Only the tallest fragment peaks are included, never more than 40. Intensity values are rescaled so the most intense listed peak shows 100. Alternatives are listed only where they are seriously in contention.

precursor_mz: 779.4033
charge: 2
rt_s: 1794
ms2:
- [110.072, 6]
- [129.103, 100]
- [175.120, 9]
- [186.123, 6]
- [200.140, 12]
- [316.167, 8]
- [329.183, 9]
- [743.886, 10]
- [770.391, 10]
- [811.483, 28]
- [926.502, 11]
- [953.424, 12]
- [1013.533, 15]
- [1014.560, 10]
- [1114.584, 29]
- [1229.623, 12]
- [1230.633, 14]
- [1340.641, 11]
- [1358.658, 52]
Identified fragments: {"y1 +R": 175.12, "y6": 811.48, "y7 +D": 926.50, "y8 +S": 1013.53, "y9 +T": 1114.58, "y10 +D": 1229.62, "y11 +E": 1358.66, "y12(2+) +K": 743.89, "b2 +AK": 200.14, "b3 +E": 329.18, "y11-H2O": 1340.64, "prec-H2O(2+)": 770.39, "y10 13C": 1230.63}
Sequence: AKEDTSDFITFKR
Probability: 0.99
Mods: none
Chemical formula: C69H108N18O23
Calculated mass: 1556.7835 Da
Precursor error: +5.5 ppm
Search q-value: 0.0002
Protein: Dual specificity protein kinase shkB (shkB, Q54IP4)
Taxon: Dictyostelium discoideum
Residues whose order the peaks leave open: F8-K12

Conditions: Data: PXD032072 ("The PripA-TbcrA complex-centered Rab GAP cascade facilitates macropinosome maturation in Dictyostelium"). organism=Dictyostelium discoideum. Proteolytic enzyme: trypsin. Which instrument and fragmentation? Q Exactive and HCD.